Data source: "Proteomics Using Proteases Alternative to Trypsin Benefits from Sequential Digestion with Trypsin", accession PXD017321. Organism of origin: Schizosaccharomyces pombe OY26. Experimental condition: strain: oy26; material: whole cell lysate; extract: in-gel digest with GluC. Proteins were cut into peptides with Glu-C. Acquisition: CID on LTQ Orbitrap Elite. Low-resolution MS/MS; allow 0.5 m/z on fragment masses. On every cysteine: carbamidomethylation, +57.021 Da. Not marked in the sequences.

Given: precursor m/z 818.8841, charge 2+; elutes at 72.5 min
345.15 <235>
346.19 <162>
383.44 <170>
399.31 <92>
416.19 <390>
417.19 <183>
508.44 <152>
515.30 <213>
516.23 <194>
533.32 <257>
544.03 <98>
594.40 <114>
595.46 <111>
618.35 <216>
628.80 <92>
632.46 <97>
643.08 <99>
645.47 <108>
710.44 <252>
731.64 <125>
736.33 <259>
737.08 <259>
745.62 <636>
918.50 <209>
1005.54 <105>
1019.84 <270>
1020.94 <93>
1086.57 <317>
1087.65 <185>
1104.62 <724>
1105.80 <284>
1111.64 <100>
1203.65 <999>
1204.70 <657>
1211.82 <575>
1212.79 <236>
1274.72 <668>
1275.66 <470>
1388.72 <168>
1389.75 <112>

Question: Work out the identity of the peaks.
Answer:
ion	m/z
y5	533.32
y6 +V	632.46
b5	508.44
b8 +SCY	918.50
b9 +S	1005.54
b10 +V	1104.62
b11 +V	1203.65
b12 +A	1274.72
b13 +N	1388.72
b14²⁺ +T	745.62
y3-H2O	345.15
y4-H2O	416.19
y5-H2O	515.30
b10-H2O	1086.57
b10-H2O isotope	1087.65
b10 isotope	1105.80
b11 isotope	1204.70
b12 isotope	1275.66
b13 isotope	1389.75

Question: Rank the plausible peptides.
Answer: TVHGISCYSVVANTE [99%]

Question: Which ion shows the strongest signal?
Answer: The identity of the m/z 1203.65 peak is b11: the first 11 residues (TVHGISCYSVV), charge 1+.

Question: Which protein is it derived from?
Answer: ATP-dependent 6-phosphofructokinase (pfk1, O42938), residues 5 to 19.